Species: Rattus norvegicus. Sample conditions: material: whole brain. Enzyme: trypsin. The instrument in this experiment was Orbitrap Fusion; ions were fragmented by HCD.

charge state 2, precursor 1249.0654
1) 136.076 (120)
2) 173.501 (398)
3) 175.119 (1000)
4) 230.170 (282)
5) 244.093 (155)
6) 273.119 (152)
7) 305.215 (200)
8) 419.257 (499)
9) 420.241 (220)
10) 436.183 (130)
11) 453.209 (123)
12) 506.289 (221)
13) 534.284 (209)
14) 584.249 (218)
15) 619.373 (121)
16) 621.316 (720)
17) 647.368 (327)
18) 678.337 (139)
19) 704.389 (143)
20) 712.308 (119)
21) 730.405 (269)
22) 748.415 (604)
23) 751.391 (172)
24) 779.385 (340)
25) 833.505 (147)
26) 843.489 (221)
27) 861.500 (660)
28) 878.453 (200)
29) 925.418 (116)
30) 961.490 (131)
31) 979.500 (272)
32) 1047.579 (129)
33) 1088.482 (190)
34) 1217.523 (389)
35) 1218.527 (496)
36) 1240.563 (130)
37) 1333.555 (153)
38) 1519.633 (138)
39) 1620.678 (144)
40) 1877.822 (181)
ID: [TMTpro]-NSDGTVTWDEYNVQMYDR (0.99)
Mods: a TMTpro tag on the N-terminus; Mass error: -1.0 ppm; Bonds covered: 14 of 17; Protein's organism: Rattus norvegicus; Order not fixed by the main ion series: W8-D9, N12-V13, Y16-D17
Labelled peaks:
136.076,immonium Y
175.119,y1
273.119,y2-NH3
305.215,intact tag
419.257,b1
436.183,y3-NH3
453.209,y3
506.289,b2
584.249,y4
621.316,b3
678.337,b4
712.308,y5
751.391,a5
779.385,b5
878.453,b6
925.418,y7
961.490,b7-H2O
979.500,b7
1088.482,y8
1217.523,y9
1218.527,y9 M+1
1240.563,parent-NH3++